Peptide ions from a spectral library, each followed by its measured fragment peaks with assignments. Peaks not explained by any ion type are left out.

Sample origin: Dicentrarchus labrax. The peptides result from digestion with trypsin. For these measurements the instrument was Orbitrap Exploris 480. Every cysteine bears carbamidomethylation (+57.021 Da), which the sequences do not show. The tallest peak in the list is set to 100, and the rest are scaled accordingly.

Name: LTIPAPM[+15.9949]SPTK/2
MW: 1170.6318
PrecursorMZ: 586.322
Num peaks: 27
129.102 27 y1-H2O
130.086 6 y1-NH3
141.102 18 int. PA-CO
147.113 11 y1
169.097 22 int. PA
187.144 20 a2
197.128 37 b2-H2O
215.139 31 b2
245.095 3 int. PM[+15.9949]
310.213 19 b3-H2O
332.127 4 int. PM[+15.9949]S
338.670 13 y6++
345.214 5 y3
390.716 2 y8-CH4SO++
415.216 3 y4-NH3
422.715 38 y8++
432.247 6 y4
479.259 4 y9++
612.334 19 y6-CH4SO
658.323 3 y6-H2O
676.334 62 y6
683.375 4 y7-CH4SO
747.370 13 y7
780.425 44 y8-CH4SO
826.412 3 y8-H2O
844.424 100 y8
893.510 3 y9-CH4SO
Confidence: confident

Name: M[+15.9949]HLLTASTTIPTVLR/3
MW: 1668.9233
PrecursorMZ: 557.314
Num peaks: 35
171.113 1 int. PT-CO
175.119 5 y1
181.098 1 int. PT-H2O
199.108 3 int. PT
271.176 2 y2-NH3
280.164 2 int. PTV-H2O
285.102 4 b2
288.203 1 y2
293.189 22 y5++
298.176 4 int. PTV
333.175 3 b6-H2O++
376.690 1 b7-H2O++
385.698 3 b7++
387.270 3 y3
398.184 7 b3
411.260 1 int. IPTV
427.216 1 b8-H2O++
477.738 5 b9-H2O++
488.319 9 y4
511.270 8 b4
567.359 3 y5-H2O
568.343 4 y5-NH3
585.372 100 y5
594.303 4 b5-H2O
612.313 5 b5
665.341 5 b6-H2O
683.352 9 b6
698.458 7 y6
752.377 4 b7-H2O
770.383 6 b7
799.508 5 y7
853.428 4 b8-H2O
900.545 2 y8
954.468 8 b9-H2O
972.470 2 b9
Confidence: confident